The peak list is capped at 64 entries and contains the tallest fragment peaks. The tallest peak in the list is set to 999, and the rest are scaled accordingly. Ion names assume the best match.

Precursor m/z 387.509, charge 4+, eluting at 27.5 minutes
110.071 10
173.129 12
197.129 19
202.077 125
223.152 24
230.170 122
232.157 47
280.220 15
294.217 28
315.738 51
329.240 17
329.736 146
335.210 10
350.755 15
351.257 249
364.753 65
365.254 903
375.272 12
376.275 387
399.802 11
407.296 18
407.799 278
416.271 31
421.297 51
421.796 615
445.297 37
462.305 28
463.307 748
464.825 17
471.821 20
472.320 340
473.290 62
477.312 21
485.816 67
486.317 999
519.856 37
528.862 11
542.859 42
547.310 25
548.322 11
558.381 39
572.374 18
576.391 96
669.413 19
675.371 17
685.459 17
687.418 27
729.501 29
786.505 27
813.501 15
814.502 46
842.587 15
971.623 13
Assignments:
  376.275 y1 +K[TMT6plex]
  463.307 y2 +S
  232.157 y2^2+
  576.391 y3 +L
  294.217 b1^2+ +[TMT6plex]-K[TMT6plex]
  329.736 b2^2+ +A
  729.501 b3 +A
  365.254 b3^2+
  842.587 b4 +L
  421.796 b4^2+
  971.623 b5 +E
  486.317 b5^2+
  542.859 b6^2+ +L
  445.297 y2-H2O
  223.152 y2-H2O^2+
  558.381 y3-H2O
  687.418 y4-H2O
  477.312 b5-H2O^2+
  230.170 tag ion
First choice: [TMT6plex]-K[TMT6plex]AALELSK[TMT6plex]
Chance of being right: 99%
Modifications: a TMT 6/10/11-plex tag on the N-terminus, a TMT 6/10/11-plex tag on K1 and a TMT 6/10/11-plex tag on K8
Share of listed intensity explained: 71%
Observed mass: 1546.007 Da
Residues the ladder does not order: none

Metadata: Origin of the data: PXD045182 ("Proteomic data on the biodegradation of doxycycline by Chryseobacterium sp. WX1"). Biological source: Chryseobacterium sp. P567. Sample conditions: strain: WX1; material: cells; time: 24 h; medium: doxycycline degradation medium. Protease used: trypsin. Instrument: Orbitrap Exploris 480 (fragmentation by HCD).